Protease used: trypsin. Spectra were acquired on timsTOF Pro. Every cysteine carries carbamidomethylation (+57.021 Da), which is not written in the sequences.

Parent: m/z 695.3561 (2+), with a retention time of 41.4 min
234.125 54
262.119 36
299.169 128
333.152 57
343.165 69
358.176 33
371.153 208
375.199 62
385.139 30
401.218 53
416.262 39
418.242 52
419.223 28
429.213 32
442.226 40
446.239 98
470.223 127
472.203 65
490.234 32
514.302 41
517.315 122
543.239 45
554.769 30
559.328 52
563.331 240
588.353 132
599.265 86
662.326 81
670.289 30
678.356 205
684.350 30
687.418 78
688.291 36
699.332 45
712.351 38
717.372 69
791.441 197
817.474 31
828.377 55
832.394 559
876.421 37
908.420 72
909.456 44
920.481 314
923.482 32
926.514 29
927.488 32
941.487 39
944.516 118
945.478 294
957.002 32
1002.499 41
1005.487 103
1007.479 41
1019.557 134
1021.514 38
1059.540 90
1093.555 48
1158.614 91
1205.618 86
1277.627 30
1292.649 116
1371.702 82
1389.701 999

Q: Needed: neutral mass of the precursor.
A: Taking the proton mass 1.00728 off the m/z and then multiplying by 2 gives 1388.698 Da.

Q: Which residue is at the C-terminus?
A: That is arginine (R).

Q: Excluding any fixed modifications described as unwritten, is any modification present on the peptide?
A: No, nothing to report.

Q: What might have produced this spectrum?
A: PSGEVEIDFLQR (almost certain)

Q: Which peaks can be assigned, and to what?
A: prec = 1389.701, y7 = 920.481, y4 = 563.331, b4 = 371.153, y5 = 678.356, y6 = 791.441, y8 = 1019.557, b5 = 470.223, y11 = 1292.649, b6 = 599.265, y10 = 1205.618, y3 = 416.262, b7 = 712.351